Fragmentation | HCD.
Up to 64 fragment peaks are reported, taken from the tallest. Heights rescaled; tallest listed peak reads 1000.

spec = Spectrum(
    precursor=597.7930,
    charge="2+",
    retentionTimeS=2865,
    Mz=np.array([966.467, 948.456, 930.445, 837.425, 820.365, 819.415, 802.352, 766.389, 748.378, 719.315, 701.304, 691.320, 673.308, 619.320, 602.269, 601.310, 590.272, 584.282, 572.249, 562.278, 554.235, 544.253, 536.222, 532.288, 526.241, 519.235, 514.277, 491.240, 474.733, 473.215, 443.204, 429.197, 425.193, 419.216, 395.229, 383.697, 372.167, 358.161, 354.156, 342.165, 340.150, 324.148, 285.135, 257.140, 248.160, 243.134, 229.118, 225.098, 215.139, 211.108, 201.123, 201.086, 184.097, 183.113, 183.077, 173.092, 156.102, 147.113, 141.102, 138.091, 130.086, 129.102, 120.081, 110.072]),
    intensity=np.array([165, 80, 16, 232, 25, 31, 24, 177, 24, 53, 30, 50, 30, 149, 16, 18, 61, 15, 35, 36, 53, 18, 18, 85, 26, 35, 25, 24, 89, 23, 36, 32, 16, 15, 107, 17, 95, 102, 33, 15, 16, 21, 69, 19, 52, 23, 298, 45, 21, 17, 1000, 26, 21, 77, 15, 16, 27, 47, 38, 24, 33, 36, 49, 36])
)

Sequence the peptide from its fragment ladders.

The precursor m/z of 597.7930 at charge 2+ translates to a neutral mass of 1193.571 Da.

Start at 19.018 (water plus a proton) and follow the y series from the C-terminus:
y1 147.113: +128.095 = K
y2 248.160: +101.047 = T
y3 395.229: +147.069 = F
y4 532.288: +137.059 = H
y5 619.320: +87.032 = S
y6 766.389: +147.069 = F
y7 837.425: +71.036 = A
y8 966.467: +129.042 = E
Gap from the last y ion to MH+: 228.11 = tentatively D + L/I, or E + V, or M + P, order unknown

b series, read from the N-terminus, beginning at a proton (1.007):
b2 229.118: +228.111 = tentatively D + L/I, or E + V, or M + P, order unknown
b3 358.161: +129.043 = E
b4 429.197: +71.036 = A

What the steps support is <228.111>EAFSHFTK; they leave the rest open.

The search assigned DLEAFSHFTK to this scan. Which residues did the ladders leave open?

DL weighs 228.111, for the gap of 228.111.
The whole peptide comes to 1193.572 Da, against 1193.571 measured.

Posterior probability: 99%
Marked peaks:
Imm-H: 110.07
Imm-F: 120.08
y_1-18: 129.10
y_1-17: 130.09
y_1: 147.11
internal EA-28: 173.09
internal EA-18: 183.08
internal EA: 201.09
a_2: 201.12
b_2-18: 211.11
internal LE-28: 215.14
internal SH: 225.10
b_2: 229.12
internal LE: 243.13
y_2: 248.16
internal HF-28: 257.14
internal HF: 285.14
b_3-18: 340.15
internal FSH-18: 354.16
b_3: 358.16
internal FSH: 372.17
y_6^2: 383.70
y_3: 395.23
y_7^2: 419.22
b_4: 429.20
internal AFSH: 443.20
internal SHFT: 473.22
y_8-18^2: 474.73
y_4-18: 514.28
internal FSHF: 519.24
y_4: 532.29
y_5-18: 601.31
y_5: 619.32
y_6-18: 748.38
y_6: 766.39
y_7-18: 819.42
y_7: 837.43
y_8-18: 948.46
y_8: 966.47